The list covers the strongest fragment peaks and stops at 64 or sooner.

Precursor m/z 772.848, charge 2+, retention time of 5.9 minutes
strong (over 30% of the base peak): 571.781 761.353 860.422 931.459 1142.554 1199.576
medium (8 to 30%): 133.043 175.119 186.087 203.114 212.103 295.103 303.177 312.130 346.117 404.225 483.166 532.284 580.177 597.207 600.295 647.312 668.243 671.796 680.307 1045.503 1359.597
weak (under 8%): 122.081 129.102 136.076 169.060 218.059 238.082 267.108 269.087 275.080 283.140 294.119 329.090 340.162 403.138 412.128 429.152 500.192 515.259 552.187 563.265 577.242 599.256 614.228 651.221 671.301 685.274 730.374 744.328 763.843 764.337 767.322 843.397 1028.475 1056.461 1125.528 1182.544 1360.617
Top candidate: ANC[Carbamidomethyl]GPNAVNDQTQR, probability 99%
Mods: carbamidomethylation on C3
Elemental formula: C59H97N23O24S
Theoretical neutral mass: 1543.6798 Da
Backbone bonds with an ion: 12 of 13
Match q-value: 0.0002
Order not fixed by the main ion series: A1-N2
Assignments:
imm(C(cam)) 133.043
b2-NH3 169.060
y1 175.119
b2 186.087
int. PN 212.103
int. C[Carbamidomethyl]G 218.059
int. NC[Carbamidomethyl] 275.080
int. PNA 283.140
y2 303.177
b3-NH3 329.090
int. GPNA 340.162
b3 346.117
b4 403.138
y3 404.225
int. NC[Carbamidomethyl]GP 429.152
b5-NH3 483.166
b5 500.192
y4-NH3 515.259
y4 532.284
y10-NH3++ 563.265
y10++ 571.781
b6-NH3 597.207
y11++ 600.295
y5 647.312
b7-NH3 668.243
y12-H2O++ 671.301
y12-NH3++ 671.796
y12++ 680.307
b7 685.274
y6-NH3 744.328
y6 761.353
parent-H2O++ 763.843
parent-NH3++ 764.337
y7-NH3 843.397
y7 860.422
y8 931.459
y9-NH3 1028.475
y9 1045.503
y10-NH3 1125.528
y10 1142.554
y11-NH3 1182.544
y11 1199.576
y12 1359.597

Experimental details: Proteolytic enzyme: trypsin. Fragmentation: HCD.